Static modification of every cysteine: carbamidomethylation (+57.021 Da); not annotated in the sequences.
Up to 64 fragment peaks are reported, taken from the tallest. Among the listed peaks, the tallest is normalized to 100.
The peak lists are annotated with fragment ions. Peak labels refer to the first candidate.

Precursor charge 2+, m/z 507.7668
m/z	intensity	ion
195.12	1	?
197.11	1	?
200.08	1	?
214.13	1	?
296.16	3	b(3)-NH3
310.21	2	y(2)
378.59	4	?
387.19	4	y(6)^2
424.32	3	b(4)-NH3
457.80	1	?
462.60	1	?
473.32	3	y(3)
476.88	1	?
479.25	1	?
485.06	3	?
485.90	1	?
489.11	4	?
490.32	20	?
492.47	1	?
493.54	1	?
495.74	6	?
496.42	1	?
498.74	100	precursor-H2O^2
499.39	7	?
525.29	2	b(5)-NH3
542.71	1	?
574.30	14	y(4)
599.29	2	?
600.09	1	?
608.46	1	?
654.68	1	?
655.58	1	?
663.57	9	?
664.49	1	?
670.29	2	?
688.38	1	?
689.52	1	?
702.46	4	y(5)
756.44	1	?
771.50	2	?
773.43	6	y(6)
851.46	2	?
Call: QIAQTYYK (secure)
PTMs: none; Error: +0.8 ppm; Explained intensity: 62%; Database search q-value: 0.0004; Protein: Aminotransferase, class V (NWMN_1616, A0A0H3K8Z8); Position in protein: 96-103; Taxon: Staphylococcus aureus; Neutral mass: 1013.519 Da; Order taken from the database: Q1-I2, Y7-K8

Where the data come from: Sample organism: Staphylococcus aureus subsp. aureus str. Newman. The enzyme used for digestion was trypsin. The technique used to fragment the peptides was CID. The fragment scans are low resolution (about ±0.5 m/z).